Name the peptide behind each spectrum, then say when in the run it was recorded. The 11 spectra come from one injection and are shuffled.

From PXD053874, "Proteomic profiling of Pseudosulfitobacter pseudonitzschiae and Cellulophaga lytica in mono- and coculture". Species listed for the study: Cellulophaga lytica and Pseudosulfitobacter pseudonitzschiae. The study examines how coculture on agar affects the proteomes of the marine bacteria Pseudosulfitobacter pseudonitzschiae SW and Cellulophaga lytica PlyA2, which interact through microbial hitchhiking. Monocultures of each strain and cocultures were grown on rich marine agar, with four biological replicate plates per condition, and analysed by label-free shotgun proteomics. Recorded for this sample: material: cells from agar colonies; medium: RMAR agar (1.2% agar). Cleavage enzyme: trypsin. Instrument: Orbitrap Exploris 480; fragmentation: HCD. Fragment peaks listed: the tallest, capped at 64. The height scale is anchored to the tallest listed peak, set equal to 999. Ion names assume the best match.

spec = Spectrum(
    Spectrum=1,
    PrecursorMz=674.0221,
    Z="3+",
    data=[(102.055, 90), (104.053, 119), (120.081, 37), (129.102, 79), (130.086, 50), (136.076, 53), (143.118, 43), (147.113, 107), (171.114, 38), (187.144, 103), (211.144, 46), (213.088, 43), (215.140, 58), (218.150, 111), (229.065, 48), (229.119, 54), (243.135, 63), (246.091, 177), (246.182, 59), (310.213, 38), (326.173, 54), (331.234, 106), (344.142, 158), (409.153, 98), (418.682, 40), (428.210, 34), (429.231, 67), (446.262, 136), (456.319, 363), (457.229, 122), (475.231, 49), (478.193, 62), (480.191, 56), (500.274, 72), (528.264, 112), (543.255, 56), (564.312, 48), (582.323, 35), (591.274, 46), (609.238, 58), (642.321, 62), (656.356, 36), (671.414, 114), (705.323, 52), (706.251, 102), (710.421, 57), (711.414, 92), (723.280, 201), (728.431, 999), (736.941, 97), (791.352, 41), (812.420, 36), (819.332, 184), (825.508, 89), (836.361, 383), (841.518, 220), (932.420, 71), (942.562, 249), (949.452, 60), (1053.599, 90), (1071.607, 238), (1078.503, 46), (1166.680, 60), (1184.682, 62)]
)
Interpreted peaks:
102.055	E immonium
104.053	M immonium
129.102	y1-H2O
130.086	y1-NH3
136.076	Y immonium
143.118	internal-IG-CO
147.113	y1
171.114	internal-IG
187.144	internal-TI-CO
211.144	internal-PL
215.140	internal-TI
229.065	b2-NH3
243.135	internal-LE
246.091	b2
246.182	y2
310.213	internal-PLV
409.153	b3
456.319	y4
478.193	internal-NYAE
480.191	b4
609.238	b5
671.414	y6
706.251	b6-NH3
710.421	y7-H2O
723.280	b6
728.431	y7
819.332	b7-NH3
836.361	b7
841.518	y8
932.420	b8-NH3
942.562	y9
949.452	b8
1053.599	y10-H2O
1071.607	y10
1166.680	y11-H2O
1184.682	y11
Peptide: MNYAENILETIGNTPLVK
Confidence in the match: 99%
Retention time: 48.9 min

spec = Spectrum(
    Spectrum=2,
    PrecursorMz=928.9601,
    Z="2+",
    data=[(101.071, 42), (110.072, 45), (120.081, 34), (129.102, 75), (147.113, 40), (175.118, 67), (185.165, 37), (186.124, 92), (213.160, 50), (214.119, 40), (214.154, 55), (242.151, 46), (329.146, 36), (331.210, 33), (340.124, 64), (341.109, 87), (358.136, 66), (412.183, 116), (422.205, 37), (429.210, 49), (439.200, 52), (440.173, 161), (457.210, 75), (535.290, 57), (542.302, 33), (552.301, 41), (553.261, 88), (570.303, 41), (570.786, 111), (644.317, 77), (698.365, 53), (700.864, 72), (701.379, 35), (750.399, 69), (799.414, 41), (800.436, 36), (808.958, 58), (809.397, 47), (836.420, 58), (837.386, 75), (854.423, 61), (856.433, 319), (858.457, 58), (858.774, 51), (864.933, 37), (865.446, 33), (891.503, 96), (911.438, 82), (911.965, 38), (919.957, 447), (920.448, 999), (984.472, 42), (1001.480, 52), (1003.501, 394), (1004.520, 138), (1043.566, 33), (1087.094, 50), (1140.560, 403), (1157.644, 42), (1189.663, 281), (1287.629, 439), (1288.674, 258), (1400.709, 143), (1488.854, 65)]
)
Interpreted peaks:
101.071	a1
110.072	H immonium
120.081	F immonium
175.118	y1
185.165	internal-VI-CO
213.160	internal-VI
329.146	internal-GGDV
331.210	y3
340.124	b4-H2O
341.109	b4-NH3
358.136	b4
429.210	a5
439.200	b5-H2O
440.173	b5-NH3
457.210	b5
553.261	b6-NH3
570.786	y10²⁺
644.317	y11²⁺
698.365	y6
700.864	y12²⁺
750.399	y13²⁺
799.414	y7
836.420	y15²⁺
837.386	b8-NH3
854.423	b8
856.433	y8
864.933	y16²⁺
919.957	prec-H2O²⁺
920.448	prec-NH3²⁺
984.472	b9-NH3
1001.480	b9
1003.501	y9
1140.560	y10
1287.629	y11
1400.709	y12
Peptide: QGGDVIFHFGTGYFGVR
Confidence in the match: 99%
Retention time: 38.9 min

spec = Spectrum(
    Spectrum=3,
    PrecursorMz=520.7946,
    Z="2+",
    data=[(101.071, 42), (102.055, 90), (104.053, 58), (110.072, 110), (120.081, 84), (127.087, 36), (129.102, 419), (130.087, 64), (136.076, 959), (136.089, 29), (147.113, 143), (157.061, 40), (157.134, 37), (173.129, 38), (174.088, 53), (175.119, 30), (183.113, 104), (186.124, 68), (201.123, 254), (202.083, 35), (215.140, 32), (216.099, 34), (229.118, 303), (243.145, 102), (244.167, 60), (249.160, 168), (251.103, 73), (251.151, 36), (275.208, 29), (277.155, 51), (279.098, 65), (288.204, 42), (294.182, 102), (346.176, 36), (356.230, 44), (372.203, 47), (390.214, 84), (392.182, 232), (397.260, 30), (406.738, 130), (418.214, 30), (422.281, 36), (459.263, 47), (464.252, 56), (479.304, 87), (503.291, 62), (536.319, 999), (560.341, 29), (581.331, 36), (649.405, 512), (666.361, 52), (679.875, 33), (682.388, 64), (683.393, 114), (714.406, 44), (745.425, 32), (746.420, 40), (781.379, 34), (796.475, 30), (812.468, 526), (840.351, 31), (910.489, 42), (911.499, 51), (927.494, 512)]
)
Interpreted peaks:
120.081	F immonium
129.102	y1-H2O
130.087	y1-NH3
136.076	Y immonium
147.113	y1
186.124	internal-GK
201.123	a2
229.118	b2
243.145	internal-GGK
251.103	internal-DY-CO
277.155	y2-NH3
279.098	internal-DY
294.182	y2
356.230	internal-LGGK
390.214	internal-GGKF
392.182	b3
406.738	y7²⁺
422.281	y3
464.252	y8²⁺
479.304	y4
536.319	y5
649.405	y6
812.468	y7
927.494	y8
Peptide: LDYLGGKFK
Confidence in the match: 99%
Retention time: 23.7 min

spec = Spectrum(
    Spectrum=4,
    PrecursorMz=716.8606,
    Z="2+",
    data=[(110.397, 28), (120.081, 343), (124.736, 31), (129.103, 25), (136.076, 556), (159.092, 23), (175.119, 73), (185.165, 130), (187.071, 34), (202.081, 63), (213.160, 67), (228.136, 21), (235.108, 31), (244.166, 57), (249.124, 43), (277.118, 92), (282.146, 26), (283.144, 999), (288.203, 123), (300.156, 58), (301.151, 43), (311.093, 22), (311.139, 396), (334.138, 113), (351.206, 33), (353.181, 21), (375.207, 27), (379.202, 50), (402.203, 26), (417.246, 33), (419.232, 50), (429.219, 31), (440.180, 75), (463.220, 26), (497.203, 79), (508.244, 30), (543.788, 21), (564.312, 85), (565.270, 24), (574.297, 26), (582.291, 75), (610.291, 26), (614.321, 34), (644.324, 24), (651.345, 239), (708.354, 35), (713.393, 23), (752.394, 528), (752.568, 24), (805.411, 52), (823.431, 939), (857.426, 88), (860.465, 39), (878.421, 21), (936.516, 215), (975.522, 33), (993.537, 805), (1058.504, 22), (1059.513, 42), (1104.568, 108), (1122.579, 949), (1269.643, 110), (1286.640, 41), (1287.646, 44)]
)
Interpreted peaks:
120.081	F immonium
136.076	Y immonium
175.119	y1
187.071	internal-EG
235.108	internal-SF
249.124	internal-FE-CO
277.118	internal-FE
282.146	internal-EGL-H2O
283.144	a2
288.203	y2
300.156	internal-EGL
311.139	b2
334.138	internal-FEG
417.246	y3
440.180	b3
497.203	b4
564.312	y4
582.291	a5
610.291	b5
651.345	y5
752.394	y6
823.431	y7
936.516	y8
975.522	y9-H2O
993.537	y9
1104.568	y10-H2O
1122.579	y10
1269.643	y11
Peptide: YFEGLATSFELR
Confidence in the match: 99%
Retention time: 39.7 min

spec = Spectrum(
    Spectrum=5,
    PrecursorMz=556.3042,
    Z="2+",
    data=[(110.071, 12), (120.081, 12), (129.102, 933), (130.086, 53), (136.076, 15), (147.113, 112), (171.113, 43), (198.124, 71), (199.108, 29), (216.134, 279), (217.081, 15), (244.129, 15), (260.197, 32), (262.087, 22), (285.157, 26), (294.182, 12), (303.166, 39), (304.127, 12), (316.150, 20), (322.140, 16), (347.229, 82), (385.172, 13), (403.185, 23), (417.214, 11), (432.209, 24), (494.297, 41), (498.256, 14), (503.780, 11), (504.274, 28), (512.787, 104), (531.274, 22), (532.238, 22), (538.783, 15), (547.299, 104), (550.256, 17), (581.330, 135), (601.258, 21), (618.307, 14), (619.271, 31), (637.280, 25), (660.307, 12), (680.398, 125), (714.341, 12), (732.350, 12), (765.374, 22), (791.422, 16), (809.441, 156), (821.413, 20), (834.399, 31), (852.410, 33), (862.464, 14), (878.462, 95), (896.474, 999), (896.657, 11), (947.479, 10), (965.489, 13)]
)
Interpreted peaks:
120.081	F immonium
129.102	y1-H2O
130.086	y1-NH3
147.113	y1
198.124	b2-H2O
199.108	b2-NH3
216.134	b2
217.081	internal-SE
260.197	y2
285.157	b3-H2O
303.166	b3
304.127	internal-SFS-H2O
316.150	internal-SEV
322.140	internal-SFS
347.229	y3
403.185	internal-SEVS
432.209	b4
494.297	y4
503.780	y9-H2O²⁺
504.274	y9-NH3²⁺
512.787	y9²⁺
531.274	b5
547.299	prec-H2O²⁺
581.330	y5
618.307	b6
680.398	y6
765.374	b7
791.422	y7-H2O
809.441	y7
834.399	b8-H2O
852.410	b8
878.462	y8-H2O
896.474	y8
947.479	b9-H2O
965.489	b9
Peptide: SKSEVSFSIK
Confidence in the match: 99%
Retention time: 19.5 min

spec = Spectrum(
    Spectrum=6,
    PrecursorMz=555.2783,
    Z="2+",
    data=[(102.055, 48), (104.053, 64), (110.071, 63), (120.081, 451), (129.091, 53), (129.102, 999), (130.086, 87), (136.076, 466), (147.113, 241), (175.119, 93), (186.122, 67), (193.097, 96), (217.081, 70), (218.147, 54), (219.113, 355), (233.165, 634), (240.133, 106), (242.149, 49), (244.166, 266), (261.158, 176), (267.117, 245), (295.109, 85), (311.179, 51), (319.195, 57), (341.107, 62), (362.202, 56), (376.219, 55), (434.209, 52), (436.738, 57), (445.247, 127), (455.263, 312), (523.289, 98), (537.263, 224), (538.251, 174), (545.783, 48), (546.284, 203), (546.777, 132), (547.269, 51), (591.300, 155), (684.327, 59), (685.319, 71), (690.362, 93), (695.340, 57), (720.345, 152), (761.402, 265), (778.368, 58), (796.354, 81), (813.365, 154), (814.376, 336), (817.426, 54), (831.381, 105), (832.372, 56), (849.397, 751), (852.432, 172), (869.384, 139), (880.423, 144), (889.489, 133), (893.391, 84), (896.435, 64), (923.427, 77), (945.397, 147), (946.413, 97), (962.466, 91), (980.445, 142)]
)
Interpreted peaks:
102.055	E immonium
120.081	F immonium
129.102	y1-H2O
130.086	y1-NH3
147.113	y1
218.147	y2
233.165	a2
261.158	b2
319.195	y3
362.202	a3
591.300	y6
720.345	y7
831.381	y8-H2O
832.372	y8-NH3
849.397	y8
946.413	b9-NH3
962.466	y9
Peptide: FIEEGNTTAK
Confidence in the match: 99%
Retention time: 10.0 min

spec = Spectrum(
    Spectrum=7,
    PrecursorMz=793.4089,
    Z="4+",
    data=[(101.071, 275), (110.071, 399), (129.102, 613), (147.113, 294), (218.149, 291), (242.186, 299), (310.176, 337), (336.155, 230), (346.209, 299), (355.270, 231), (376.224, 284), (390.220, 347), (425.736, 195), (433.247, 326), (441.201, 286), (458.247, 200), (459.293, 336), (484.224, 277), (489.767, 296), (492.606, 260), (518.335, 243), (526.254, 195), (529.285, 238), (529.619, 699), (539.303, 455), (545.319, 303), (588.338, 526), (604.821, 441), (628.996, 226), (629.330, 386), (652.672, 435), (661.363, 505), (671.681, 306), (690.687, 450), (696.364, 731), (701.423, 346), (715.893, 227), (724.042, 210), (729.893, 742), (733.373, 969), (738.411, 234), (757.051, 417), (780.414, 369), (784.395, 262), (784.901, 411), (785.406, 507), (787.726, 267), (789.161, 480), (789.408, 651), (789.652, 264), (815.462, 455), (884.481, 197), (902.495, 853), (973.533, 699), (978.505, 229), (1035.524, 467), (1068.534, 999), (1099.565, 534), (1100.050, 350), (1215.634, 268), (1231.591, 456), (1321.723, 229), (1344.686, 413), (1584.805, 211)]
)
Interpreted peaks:
101.071	Q immonium
110.071	H immonium
129.102	y1-H2O
147.113	y1
218.149	y2
346.209	y3
390.220	b6²⁺
425.736	b7²⁺
459.293	y4
489.767	b8²⁺
529.619	b13³⁺
539.303	b9²⁺
545.319	b4
588.338	y5
604.821	b10²⁺
628.996	b17³⁺
629.330	b17³⁺ iso1
652.672	b18³⁺
661.363	b11²⁺
671.681	b19³⁺
690.687	b20³⁺
701.423	y6
729.893	b12²⁺
733.373	b21³⁺
757.051	b22³⁺
784.395	y17-NH3²⁺
784.901	y17-NH3²⁺ iso1
785.406	b13-NH3²⁺
789.161	prec-NH3⁴⁺
789.408	prec-NH3⁴⁺ iso1
789.652	prec-NH3⁴⁺ iso2
815.462	y7
884.481	y8-H2O
902.495	y8
973.533	y9
978.505	b18²⁺
1035.524	b20²⁺
1099.565	b21²⁺
1215.634	y12
1321.723	b11
1584.805	y17
Peptide: RFIQPHAQVMIHQPSGGAGGQASNIEIQAK
Confidence in the match: 90%
Retention time: 21.8 min

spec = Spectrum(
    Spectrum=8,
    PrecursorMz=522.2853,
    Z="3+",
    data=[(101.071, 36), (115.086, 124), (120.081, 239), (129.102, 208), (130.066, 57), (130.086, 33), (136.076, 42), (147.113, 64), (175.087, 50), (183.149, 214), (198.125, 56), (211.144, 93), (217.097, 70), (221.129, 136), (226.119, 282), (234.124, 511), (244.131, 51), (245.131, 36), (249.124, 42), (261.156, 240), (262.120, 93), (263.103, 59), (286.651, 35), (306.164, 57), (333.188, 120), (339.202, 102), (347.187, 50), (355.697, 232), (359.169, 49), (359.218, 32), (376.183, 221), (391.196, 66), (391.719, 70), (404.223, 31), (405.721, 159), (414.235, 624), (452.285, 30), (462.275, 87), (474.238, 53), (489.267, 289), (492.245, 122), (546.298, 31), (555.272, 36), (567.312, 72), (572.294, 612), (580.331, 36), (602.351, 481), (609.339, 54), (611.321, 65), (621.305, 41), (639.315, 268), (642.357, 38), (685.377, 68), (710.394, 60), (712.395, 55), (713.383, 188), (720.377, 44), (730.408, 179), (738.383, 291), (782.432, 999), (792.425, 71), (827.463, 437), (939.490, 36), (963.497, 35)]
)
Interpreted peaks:
101.071	Q immonium
120.081	F immonium
129.102	y1-H2O
130.086	y1-NH3
147.113	y1
198.125	internal-PQ-CO
221.129	a2
226.119	internal-PQ
244.131	y3-NH3
249.124	b2
261.156	y3
263.103	internal-DF
339.202	internal-PQL
376.183	y4
391.196	internal-FKD
405.721	y8-NH3²⁺
414.235	y8²⁺
452.285	internal-PQLI
474.238	b4-H2O
489.267	y5
492.245	b4
567.312	internal-PQLID
602.351	y6
611.321	a5
621.305	b5-H2O
639.315	b5
712.395	y7-H2O
713.383	y7-NH3
720.377	b6-H2O
730.408	y7
738.383	b6
827.463	y8
963.497	b8
Peptide: TFKDFVPQLIDGGK
Confidence in the match: 99%
Retention time: 34.7 min

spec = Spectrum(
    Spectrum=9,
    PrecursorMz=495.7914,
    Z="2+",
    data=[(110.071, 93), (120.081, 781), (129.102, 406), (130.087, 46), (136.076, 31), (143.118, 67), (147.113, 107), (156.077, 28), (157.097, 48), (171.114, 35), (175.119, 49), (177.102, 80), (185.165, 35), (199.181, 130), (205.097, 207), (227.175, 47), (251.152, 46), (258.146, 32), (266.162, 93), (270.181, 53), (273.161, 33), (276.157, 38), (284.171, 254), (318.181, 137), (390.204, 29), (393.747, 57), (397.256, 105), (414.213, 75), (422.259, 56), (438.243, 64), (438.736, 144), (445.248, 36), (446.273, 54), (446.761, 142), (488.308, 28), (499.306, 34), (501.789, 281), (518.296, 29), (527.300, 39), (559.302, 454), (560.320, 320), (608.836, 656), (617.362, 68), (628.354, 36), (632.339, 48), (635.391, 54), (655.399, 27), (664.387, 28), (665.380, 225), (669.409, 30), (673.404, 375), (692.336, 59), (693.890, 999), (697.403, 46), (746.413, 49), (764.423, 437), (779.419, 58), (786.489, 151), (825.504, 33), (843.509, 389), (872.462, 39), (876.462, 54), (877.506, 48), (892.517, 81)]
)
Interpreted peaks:
110.071	H immonium
120.081	F immonium
129.102	y1-H2O
130.087	y1-NH3
136.076	Y immonium
147.113	y1
177.102	a2
205.097	b2
266.162	y2-H2O
284.171	y2
318.181	b3
393.747	y6²⁺
397.256	y3
414.213	internal-YLH
422.259	y7²⁺
527.300	internal-LYLH
560.320	y4
673.404	y5
786.489	y6
843.509	y7
Peptide: FGLLYLHK
Confidence in the match: 99%
Retention time: 30.2 min

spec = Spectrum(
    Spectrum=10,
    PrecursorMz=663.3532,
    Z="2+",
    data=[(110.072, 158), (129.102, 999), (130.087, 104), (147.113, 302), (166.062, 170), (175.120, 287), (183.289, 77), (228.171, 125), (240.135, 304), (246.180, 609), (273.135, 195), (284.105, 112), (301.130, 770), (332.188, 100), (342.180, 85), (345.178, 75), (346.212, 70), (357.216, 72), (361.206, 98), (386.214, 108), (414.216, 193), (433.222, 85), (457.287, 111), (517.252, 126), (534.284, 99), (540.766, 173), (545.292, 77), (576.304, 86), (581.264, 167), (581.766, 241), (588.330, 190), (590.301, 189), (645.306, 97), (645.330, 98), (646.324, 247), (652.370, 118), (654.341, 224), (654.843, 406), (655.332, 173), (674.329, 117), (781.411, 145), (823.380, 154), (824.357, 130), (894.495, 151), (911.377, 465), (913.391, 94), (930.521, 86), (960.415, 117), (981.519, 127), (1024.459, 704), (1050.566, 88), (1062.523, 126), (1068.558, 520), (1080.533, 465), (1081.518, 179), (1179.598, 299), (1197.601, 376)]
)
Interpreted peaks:
129.102	y1-H2O
130.087	y1-NH3
147.113	y1
228.171	y2-H2O
240.135	b2-H2O
246.180	y2
345.178	b3
361.206	y3
540.766	b9²⁺
545.292	b5
590.301	b10²⁺
652.370	y5
654.341	prec-H2O²⁺
654.843	prec-NH3²⁺
674.329	b6
781.411	y6
894.495	y7
981.519	y8
1050.566	y9-H2O
1062.523	b9-H2O
1068.558	y9
1080.533	b9
1179.598	b10
1197.601	y10
Peptide: KESSLEYKDVK
Confidence in the match: 99%
Retention time: 9.9 min

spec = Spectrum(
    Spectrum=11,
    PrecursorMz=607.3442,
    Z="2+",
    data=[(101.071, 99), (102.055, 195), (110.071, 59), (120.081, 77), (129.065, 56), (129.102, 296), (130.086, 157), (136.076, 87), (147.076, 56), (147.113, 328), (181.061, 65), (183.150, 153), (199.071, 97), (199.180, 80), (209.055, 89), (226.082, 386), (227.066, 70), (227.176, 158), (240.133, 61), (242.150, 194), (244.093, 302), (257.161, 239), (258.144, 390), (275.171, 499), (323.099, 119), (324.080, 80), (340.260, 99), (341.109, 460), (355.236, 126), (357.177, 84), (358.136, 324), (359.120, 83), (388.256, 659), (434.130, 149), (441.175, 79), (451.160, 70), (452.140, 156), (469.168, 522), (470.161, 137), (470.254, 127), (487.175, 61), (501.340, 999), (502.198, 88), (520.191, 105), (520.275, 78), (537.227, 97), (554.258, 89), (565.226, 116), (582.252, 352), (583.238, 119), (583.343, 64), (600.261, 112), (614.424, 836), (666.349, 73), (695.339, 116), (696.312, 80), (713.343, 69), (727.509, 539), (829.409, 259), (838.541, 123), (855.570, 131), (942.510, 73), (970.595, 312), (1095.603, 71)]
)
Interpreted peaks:
101.071	Q immonium
102.055	a1
129.102	y1-H2O
130.086	y1-NH3
147.113	y1
199.180	internal-LI-CO
226.082	b2-H2O
227.066	b2-NH3
227.176	internal-LI
242.150	internal-QL
244.093	b2
257.161	y2-H2O
258.144	y2-NH3
275.171	y2
340.260	internal-LII
341.109	b3-H2O
355.236	internal-QLI
357.177	internal-DQL
358.136	internal-NDQ
359.120	b3
388.256	y3
469.168	b4-H2O
487.175	b4
501.340	y4
582.252	b5-H2O
583.238	b5-NH3
600.261	b5
614.424	y5
695.339	b6-H2O
713.343	b6
727.509	y6
838.541	y7-NH3
855.570	y7
970.595	y8
Peptide: ENDQLIIIQK
Confidence in the match: 99%
Retention time: 26.9 min